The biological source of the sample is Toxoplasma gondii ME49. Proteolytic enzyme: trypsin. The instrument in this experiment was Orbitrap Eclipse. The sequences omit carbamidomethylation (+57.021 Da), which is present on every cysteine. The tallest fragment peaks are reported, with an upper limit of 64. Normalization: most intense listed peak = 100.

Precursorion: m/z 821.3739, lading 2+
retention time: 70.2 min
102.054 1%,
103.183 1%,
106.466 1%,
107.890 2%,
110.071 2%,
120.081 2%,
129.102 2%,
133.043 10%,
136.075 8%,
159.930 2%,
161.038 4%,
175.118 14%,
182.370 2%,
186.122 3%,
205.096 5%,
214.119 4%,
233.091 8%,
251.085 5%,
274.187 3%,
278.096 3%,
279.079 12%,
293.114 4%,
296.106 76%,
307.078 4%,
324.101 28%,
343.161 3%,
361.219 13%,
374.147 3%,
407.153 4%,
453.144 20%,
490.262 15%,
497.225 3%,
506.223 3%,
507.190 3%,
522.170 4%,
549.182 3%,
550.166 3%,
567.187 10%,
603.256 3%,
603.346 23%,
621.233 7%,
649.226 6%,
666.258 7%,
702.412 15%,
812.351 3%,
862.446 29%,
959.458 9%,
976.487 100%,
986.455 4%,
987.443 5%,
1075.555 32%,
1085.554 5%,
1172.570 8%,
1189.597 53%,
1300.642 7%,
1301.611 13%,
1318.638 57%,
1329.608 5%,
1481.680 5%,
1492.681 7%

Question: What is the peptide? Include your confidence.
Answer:
  CYENVNCVLESVR	very high, 99%

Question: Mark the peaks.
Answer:
976.49	y8
296.11	a2
1318.64	y11
1189.60	y10
1075.56	y9
862.45	y7
324.10	b2
603.35	y5
453.14	b3
490.26	y4
702.41	y6
175.12	y1
361.22	y3
1301.61	y11-17
567.19	b4
133.04	a1
959.46	y8-17
136.08	imm Y
1172.57	y10-17
666.26	b5
1300.64	y11-18
649.23	b5-17
293.11	int(YE)
407.15	int(YEN)
214.12	int(NV)
274.19	y2
343.16	int(ENV)
186.12	int(NV-28)
506.22	int(YENV)
374.15	int(VNC)
102.05	imm E

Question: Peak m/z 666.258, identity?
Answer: Ion b5 is the peak at m/z 666.258: the first 5 residues (CYENV), charge 1+.